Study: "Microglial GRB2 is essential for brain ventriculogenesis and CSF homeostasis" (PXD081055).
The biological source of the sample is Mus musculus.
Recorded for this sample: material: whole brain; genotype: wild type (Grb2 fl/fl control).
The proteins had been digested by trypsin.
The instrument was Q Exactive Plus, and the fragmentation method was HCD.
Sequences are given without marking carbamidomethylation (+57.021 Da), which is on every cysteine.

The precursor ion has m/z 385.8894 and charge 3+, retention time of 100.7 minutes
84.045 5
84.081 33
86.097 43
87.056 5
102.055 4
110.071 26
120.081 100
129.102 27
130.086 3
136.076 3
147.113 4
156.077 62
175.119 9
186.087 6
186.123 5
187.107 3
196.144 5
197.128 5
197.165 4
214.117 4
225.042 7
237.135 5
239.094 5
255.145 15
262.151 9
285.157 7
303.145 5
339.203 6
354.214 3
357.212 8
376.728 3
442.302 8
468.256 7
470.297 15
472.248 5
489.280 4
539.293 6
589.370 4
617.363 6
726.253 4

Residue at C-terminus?
That is histidine (H).

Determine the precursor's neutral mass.
1154.646 Da, where the mass equals 3 times (m/z − 1.00728).

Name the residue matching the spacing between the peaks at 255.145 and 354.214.
That is a gap of 99.069, so it matches valine (V) (residue mass 99.068).

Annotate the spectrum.
156.077 (y1 +H), 255.145 (y2 +V), 354.214 (y3 +V), 468.256 (y4 +N), 539.293 (y5 +A), 357.212 (b3 +KLD), 470.297 (b4 +L), 617.363 (b5 +F), 237.135 (y2-H2O), 339.203 (b3-H2O), 442.302 (a4), 589.370 (a5), 186.087 (int(AN)), 186.123 (int(NV-CO)), 214.117 (int(NV)), 285.157 (int(ANV)), 84.081 (imm(K-NH3)), 86.097 (imm(L/I)), 87.056 (imm(N)), 110.071 (imm(H)), 120.081 (imm(F))

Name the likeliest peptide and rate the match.
KLDLFANVVH
Chance of being right: 99%

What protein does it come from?
Isocitrate dehydrogenase [NAD] subunit, mitochondrial (Idh3b, Q91VA7), residues 134 to 143.

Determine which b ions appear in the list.
b3, b4 and b5.

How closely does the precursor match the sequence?
Compared with the calculated m/z (385.8889), the error amounts to +1.4 ppm.

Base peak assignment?
The peak at m/z 120.081 belongs to imm(F), i.e. the immonium ion of phenylalanine.